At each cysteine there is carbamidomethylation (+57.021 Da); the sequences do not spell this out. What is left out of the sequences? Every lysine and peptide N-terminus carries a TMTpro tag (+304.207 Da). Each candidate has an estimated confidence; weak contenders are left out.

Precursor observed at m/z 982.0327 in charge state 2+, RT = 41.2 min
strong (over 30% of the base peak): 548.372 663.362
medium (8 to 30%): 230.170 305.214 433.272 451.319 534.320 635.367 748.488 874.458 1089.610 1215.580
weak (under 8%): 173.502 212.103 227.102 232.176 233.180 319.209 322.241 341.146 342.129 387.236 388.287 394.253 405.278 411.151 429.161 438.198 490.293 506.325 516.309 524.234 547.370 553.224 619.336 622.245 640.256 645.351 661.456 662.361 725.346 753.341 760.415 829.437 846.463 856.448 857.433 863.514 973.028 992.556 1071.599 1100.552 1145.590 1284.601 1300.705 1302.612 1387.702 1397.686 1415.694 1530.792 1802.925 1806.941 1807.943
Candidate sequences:
  QTEPNPEDSLPK 0.99
Mods: only the fixed ones; Elemental formula: C73[13C]14H141N17[15N]4O29; Theoretical neutral mass: 1962.0555 Da; Precursor error: -2.4 ppm; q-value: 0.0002; Source protein: Protein VAC14 homolog (Vac14, Q80W92); Protein positions: 349-360; Protein's organism: Rattus norvegicus
Marked peaks:
212.103	internal-PN
227.102	internal-EP
305.214	intact tag
341.146	internal-EPN
342.129	internal-PED
405.278	a1
429.161	internal-PEDS
433.272	b1
438.198	internal-EPNP
451.319	y1
506.325	a2
516.309	b2-H2O
534.320	b2
548.372	y2
553.224	internal-PNPED
635.367	a3
640.256	internal-PNPEDS
645.351	b3-H2O
661.456	y3
663.362	b3
748.488	y4
760.415	b4
846.463	a5
856.448	b5-H2O
857.433	b5-NH3
863.514	y5
874.458	b5
973.028	parent-H2O++
992.556	y6
1071.599	y7-H2O
1089.610	y7
1100.552	b7
1215.580	b8
1284.601	b9-H2O
1300.705	y9
1302.612	b9
1387.702	a10
1397.686	b10-H2O
1415.694	b10
1530.792	y11

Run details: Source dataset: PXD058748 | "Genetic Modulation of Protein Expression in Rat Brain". The biological material was derived from Rattus norvegicus. Sample details: material: whole brain. Enzyme used for proteolysis: trypsin. Instrument and fragmentation method: Orbitrap Fusion, HCD.